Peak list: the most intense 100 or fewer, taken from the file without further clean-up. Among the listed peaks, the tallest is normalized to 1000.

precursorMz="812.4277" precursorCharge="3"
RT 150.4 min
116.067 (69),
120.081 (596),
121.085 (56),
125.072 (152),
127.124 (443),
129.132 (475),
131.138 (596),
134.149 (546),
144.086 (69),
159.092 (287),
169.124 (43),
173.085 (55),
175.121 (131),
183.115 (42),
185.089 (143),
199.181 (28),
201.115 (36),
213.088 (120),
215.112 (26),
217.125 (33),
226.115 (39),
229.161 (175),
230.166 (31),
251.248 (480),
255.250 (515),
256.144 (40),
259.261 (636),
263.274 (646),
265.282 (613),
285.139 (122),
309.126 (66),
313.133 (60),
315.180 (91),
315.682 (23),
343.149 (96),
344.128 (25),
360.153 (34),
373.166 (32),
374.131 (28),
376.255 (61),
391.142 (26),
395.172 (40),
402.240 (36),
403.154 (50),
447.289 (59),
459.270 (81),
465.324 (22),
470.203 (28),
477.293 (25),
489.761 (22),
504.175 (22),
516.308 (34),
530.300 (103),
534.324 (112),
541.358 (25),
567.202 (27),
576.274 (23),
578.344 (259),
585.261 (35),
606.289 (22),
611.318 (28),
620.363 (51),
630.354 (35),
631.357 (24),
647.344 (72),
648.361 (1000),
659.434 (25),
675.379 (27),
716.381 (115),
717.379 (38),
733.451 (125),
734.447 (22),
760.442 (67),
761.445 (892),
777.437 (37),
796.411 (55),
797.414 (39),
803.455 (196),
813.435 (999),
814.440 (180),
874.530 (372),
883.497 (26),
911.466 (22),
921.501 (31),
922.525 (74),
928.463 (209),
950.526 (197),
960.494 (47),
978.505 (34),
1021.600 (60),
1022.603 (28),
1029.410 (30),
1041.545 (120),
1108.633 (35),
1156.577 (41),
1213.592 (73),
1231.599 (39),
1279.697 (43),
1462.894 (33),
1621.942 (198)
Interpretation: (tmtpro)-AASNIIFSNGDLDPWAGGGIR
Est. probability: 0.99
Other contenders: none in contention
Elemental formula: C102[13C]7H168N28[15N]2O33
Backbone bonds with an ion: 17 of 20
Neutral mass: 2434.261 Da
Residues the ladder does not order: D13-P14, G18-I20
Fragment annotation:
y1+: 175.12
y4+: 402.24
y5+: 459.27
y6+: 530.30
y7+: 716.38
y9+: 928.46
y10+: 1041.55
y11+: 1156.58
y12+: 1213.59
b1+: 376.26
b2+: 447.29
b3+: 534.32
b4+: 648.36
b5+: 761.45
b6+: 874.53
b7+: 1021.60
b8+: 1108.63
b10+: 1279.70
y8-NH3+: 796.41
b3-H2O+: 516.31
b4-H2O+: 630.35
a5+: 733.45
internal DP: 213.09
internal SNGD: 374.13
internal DPWA: 470.20
Imm-F: 120.08
Imm-W: 159.09
reporter: 127.12
reporter: 129.13
reporter: 131.14
reporter: 134.15
Imm-F iso1: 121.09
b4-H2O+ iso1: 631.36
y7+ iso1: 717.38
y8-NH3+ iso1: 797.41
b7+ iso1: 1022.60

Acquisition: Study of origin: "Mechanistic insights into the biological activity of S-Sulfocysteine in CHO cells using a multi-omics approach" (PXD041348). In terms of species, the sample is from Cricetulus griseus. enzyme=trypsin. Spectrometer: timsTOF Pro.